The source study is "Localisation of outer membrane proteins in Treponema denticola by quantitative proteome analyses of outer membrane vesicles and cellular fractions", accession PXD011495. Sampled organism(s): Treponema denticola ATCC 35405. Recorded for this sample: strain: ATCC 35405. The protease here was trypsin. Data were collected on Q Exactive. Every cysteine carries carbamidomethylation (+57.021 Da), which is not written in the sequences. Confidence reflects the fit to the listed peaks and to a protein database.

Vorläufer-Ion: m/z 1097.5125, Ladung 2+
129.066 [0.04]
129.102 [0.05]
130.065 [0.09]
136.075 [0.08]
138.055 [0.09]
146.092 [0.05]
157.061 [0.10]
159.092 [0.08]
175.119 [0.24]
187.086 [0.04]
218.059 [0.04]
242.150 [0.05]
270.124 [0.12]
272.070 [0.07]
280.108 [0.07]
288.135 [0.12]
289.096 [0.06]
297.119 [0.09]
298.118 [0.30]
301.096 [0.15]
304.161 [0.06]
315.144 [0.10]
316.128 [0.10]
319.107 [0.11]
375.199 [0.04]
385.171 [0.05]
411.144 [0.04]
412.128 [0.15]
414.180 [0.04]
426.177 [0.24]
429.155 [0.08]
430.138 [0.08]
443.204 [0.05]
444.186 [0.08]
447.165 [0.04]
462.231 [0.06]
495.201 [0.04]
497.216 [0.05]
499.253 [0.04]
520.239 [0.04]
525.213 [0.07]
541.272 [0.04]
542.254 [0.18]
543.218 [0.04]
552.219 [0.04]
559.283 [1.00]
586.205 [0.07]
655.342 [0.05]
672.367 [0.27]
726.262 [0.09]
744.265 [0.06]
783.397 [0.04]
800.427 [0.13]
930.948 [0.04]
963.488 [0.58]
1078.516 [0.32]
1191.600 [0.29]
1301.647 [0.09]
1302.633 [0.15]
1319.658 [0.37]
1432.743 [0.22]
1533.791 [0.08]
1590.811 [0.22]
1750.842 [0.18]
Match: EWQCGTIQLDYQLPSAER
Confidence: 0.99
PTMs: only the fixed ones
Elemental formula: C95H144N26O32S
Calculated mass: 2193.0161 Da
Source protein: Threonine--tRNA ligase (thrS, Q73NR2)
Location: 421-438
Organism: Treponema denticola
Observed mass: 2193.010 Da
Residues the ladder does not order: E1-W2
Marked peaks: 136.075 is Imm-Y, 159.092 is Imm-W, 175.119 is y1, 218.059 is int(CG), 242.150 is int(IQ), 288.135 is a2, 289.096 is int(QC), 298.118 is b2-H2O, 301.096 is int(CGT-H2O), 304.161 is y2, 315.144 is int(WQ), 316.128 is b2, 319.107 is int(CGT), 375.199 is y3, 385.171 is int(PSAE), 426.177 is b3-H2O, 444.186 is b3, 447.165 is int(QCGT), 462.231 is y4, 520.239 is int(QLDY), 541.272 is y5-H2O, 542.254 is y5-NH3, 559.283 is y5, 586.205 is b4-H2O, 655.342 is y6-NH3, 672.367 is y6, 783.397 is y7-NH3, 800.427 is y7, 930.948 is y16-H2O 2+, 963.488 is y8, 1078.516 is y9, 1191.600 is y10, 1301.647 is y11-H2O, 1302.633 is y11-NH3, 1319.658 is y11, 1432.743 is y12, 1533.791 is y13, 1590.811 is y14, 1750.842 is y15